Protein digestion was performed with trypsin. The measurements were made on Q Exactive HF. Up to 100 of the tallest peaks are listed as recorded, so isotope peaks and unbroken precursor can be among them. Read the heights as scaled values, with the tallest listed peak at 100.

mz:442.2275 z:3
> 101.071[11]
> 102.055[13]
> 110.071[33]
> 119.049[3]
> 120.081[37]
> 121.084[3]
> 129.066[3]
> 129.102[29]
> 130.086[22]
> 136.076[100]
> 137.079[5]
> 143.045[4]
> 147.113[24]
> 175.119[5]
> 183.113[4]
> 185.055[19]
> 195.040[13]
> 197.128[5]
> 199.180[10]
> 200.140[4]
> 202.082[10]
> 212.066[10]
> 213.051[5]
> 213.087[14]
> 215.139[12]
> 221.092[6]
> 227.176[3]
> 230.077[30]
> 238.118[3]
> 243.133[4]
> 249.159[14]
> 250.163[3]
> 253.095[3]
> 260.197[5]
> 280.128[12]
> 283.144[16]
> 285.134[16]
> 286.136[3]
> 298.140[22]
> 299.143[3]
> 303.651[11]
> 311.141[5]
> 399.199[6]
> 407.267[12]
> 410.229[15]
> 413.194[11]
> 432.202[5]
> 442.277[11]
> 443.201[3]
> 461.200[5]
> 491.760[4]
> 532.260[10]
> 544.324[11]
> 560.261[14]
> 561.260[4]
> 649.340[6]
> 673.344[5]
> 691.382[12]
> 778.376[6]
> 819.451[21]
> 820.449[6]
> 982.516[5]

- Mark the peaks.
  y1 +K 147.113
y2 +I 260.197
y3 +F 407.267
y4 +H 544.324
y7 +GAF 819.451
y7^2 410.229
y8 +Y 982.516
y8^2 491.760
b2 +DN 230.077
y1-H2O 129.102
y1-NH3 130.086
b2-H2O 212.066
b2-NH3 213.051
a2 202.082
int(GA-CO) 101.071
int(GA) 129.066
int(YG) 221.092
int(FH) 285.134
int(GAFH) 413.194
int(FHF) 432.202
immonium H 110.071
immonium F 120.081
immonium Y 136.076
immonium F+i 121.084
immonium Y+i 137.079
int(FH)+i 286.136
y7+i 820.449

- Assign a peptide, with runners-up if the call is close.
  DNLYGAFHFIK
ID confidence: 0.99
Other possibilities: -

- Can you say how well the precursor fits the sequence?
  Theory gives m/z 442.2277; the error is then -0.4 ppm.

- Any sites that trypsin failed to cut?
  No missed sites.

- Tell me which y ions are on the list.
  y1, y2, y3, y4, y7 and y8.

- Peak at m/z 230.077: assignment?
  m/z 230.077 is assigned as b2, that is, the first 2 residues (DN), charge 1+.